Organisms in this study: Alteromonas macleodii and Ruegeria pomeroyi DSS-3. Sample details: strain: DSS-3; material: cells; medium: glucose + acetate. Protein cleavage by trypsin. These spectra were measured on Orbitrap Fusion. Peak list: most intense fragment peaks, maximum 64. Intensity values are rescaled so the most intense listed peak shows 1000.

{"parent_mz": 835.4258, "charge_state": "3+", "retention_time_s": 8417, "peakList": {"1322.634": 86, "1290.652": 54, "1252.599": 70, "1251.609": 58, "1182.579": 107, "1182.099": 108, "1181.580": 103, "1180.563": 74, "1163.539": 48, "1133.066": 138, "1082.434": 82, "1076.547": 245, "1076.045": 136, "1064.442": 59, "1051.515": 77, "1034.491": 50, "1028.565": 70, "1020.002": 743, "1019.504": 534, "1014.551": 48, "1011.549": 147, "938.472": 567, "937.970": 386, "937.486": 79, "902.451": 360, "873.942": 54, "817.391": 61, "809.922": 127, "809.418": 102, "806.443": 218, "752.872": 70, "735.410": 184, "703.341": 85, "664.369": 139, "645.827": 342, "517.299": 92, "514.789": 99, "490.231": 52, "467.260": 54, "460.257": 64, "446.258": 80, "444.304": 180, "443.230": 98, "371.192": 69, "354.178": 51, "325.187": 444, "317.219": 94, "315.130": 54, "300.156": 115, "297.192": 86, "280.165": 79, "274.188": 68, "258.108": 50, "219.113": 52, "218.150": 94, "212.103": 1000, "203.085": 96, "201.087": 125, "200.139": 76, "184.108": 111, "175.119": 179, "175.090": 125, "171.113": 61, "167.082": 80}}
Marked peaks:
- y1 +R, 175.119
- y3 +LR, 444.304
- y4++ +D, 280.165
- y9, 1028.565
- y9++, 514.789
- y11 +MM, 1290.652
- y11++, 645.827
- y12++ +D, 703.341
- y13++ +V, 752.872
- y14++ +L, 809.418
- y15++ +E, 873.942
- y16++ +G, 902.451
- y17++ +A, 937.970
- y18++ +Y, 1019.504
- y19++ +I, 1076.045
- y20++ +N, 1133.066
- y21++ +P, 1181.580
- b4, 354.178
- b5 +I, 467.260
- y9-NH3, 1011.549
- internal-AGE, 258.108
- internal-GEL, 300.156
- internal-PNI, 325.187
- internal-AGEL, 371.192
- y14++ isotope, 809.922
- y17++ isotope, 938.472
- y18++ isotope, 1020.002
- y19++ isotope, 1076.547
Peptide: AAPNIYAGELVDMMPGLMADLRR, probable
Modified residues: none | Molecular formula: C108H178N30O32S3 | Theoretical neutral mass: 2503.2386 Da | Precursor mass error: +6.8 ppm | Bond coverage: 15 of 22 | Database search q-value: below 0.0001 | From protein: Serine--glyoxylate transaminase, putative (SPO3029, Q5LP23) | Species: Ruegeria pomeroyi | Order not shown by the fragments: P15-A19, L21-R22
Looks chimeric with: AMTDFASASAEVAAENMAAFAEVAK, 3+, precursor 835.05. Ions: b2 203.085, y2 218.150, y3 317.219, y5 517.299, y6 664.369, y7 735.410, y8 806.443, y9 937.486, y11 1180.563, y12 1251.609, y13 1322.634